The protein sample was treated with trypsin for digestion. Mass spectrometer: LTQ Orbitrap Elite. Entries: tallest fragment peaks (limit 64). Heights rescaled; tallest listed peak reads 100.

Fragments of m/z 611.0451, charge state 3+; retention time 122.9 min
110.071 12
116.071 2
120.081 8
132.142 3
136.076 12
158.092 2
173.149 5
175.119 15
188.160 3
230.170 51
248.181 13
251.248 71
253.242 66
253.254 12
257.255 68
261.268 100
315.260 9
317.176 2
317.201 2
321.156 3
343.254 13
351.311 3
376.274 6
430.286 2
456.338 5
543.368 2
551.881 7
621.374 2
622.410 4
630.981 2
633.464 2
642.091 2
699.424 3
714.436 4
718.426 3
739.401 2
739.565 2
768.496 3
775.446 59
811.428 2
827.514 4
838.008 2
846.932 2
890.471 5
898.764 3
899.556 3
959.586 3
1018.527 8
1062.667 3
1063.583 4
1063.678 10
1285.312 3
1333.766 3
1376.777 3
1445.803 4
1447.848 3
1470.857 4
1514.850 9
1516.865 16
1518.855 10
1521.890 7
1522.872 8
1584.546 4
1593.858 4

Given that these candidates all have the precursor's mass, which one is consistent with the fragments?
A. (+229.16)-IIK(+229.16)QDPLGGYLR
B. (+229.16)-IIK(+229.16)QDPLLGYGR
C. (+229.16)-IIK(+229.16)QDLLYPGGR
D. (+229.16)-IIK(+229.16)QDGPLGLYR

The peptide is (+229.16)-IIK(+229.16)QDGPLGLYR (D). In terms of matched b and y ions, the counts are 6 for A, 6 for B, 6 for C and 8 for D.

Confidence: 99%
Ions assigned: Imm-Y 136.076, y1-NH3 158.092, y1 175.119, intact tag 230.170, a1 315.260, y2-NH3 321.156, b1 343.254, b2 456.338, y5 621.374, y6 718.426, y7 775.446, y8 890.471, y9 1018.527, y11-H2O 1470.857